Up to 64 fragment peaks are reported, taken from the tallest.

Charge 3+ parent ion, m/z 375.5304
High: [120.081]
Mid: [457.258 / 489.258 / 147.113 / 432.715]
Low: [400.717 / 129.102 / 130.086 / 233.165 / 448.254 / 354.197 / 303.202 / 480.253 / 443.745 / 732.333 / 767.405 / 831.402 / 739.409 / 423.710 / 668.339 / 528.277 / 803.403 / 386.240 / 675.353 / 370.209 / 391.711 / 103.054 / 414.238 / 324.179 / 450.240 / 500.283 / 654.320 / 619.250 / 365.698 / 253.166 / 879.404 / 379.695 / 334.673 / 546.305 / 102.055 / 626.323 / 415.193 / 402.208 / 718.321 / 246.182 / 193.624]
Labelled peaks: 147.113 = y1 +K, 246.182 = y2 +V, 303.202 = y3 +G, 450.240 = y4 +M[Oxidation], 432.715 = y7++ +REE, 489.258 = y8++ +L, 546.305 = b4, 675.353 = b5 +E, 879.404 = b7 +M[Oxidation]G, 129.102 = y1-H2O, 130.086 = y1-NH3, 386.240 = y4-CH4SO, 400.717 = y7-CH4SO++, 423.710 = y7-H2O++, 457.258 = y8-CH4SO++, 480.253 = y8-H2O++, 233.165 = a2, 354.197 = precursor-CH4SO+++, 415.193 = int(REE), 528.277 = int(LREE), 102.055 = imm. E, 120.081 = imm. F
Candidate sequences:
* FLREEM[Oxidation]GVK, probability 99%
Modifications: oxidation on M6; Elemental formula: C49H81N13O15S; Precursor mass error: -0.2 ppm; Matched intensity: 85%; Backbone bonds with an ion: 7 of 8; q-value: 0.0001; Order not fixed by the main ion series: R3-E4

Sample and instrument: Proteolysis was carried out with trypsin. Instrument and fragmentation method: Orbitrap Exploris 480, HCD.